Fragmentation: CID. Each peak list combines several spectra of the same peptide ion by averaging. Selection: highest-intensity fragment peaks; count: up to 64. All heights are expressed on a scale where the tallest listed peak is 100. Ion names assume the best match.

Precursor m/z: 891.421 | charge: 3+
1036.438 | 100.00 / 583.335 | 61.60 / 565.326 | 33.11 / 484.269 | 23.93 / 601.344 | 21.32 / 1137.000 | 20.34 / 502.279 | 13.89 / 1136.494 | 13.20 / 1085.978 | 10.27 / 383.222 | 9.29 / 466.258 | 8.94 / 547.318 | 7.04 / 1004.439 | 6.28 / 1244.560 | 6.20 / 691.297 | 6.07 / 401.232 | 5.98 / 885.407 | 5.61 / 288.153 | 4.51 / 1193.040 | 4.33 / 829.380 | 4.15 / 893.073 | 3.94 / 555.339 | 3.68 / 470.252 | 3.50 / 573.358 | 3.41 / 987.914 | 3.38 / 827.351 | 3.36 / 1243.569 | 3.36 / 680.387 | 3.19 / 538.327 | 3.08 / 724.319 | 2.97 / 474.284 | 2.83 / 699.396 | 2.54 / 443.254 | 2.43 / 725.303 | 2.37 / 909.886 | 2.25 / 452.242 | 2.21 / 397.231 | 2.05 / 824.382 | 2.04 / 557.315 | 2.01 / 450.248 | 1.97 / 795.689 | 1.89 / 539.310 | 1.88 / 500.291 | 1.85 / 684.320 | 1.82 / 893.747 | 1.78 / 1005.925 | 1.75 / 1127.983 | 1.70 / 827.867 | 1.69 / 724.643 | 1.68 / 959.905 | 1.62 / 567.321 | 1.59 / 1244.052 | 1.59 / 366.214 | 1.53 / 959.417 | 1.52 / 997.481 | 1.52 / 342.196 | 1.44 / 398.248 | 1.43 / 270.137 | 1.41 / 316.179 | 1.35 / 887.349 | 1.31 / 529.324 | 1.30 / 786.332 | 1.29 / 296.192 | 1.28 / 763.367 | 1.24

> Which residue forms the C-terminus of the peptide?
K (lysine).

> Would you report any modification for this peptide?
Yes. Reportable: carbamidomethylation on C14 and oxidation on M22.

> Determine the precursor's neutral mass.
Neutral mass: 2671.241 Da; formula: (m/z − 1.00728) × 3.

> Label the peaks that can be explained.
{"y8": 763.367, "y10 +PH": 997.481, "y13^2 +YC(+57.02)E": 725.303, "y15^2 +GF": 827.351, "y17^2 +TY": 959.417, "y18^2 +G": 987.914, "y19^2 +P": 1036.438, "y20^2 +V": 1085.978, "y21^2 +T": 1136.494, "y22^2 +L": 1193.040, "y22^3": 795.689, "y23^2 +T": 1243.569, "y23^3": 829.380, "b3 +SVT": 288.153, "b4 +L": 401.232, "b5 +T": 502.279, "b6 +V": 601.344, "y5-CH4SO": 443.254, "y19-CH4SO^2": 1004.439, "y21-NH3^2": 1127.983, "b3-H2O": 270.137, "b4-H2O": 383.222, "b5-H2O": 484.269, "b6-H2O": 583.335, "b7-H2O": 680.387, "a5": 474.284, "a6": 573.358, "parent-H2O^3": 885.407, "int. TLT": 316.179, "y17^2+i": 959.905, "y21^2+i": 1137.000, "y23^2+i": 1244.052}

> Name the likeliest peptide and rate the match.
SVTLTVPGTYGFYC(+57.02)EPHQGAGM(+15.99)VGK
Match confidence: very high
Close rivals: -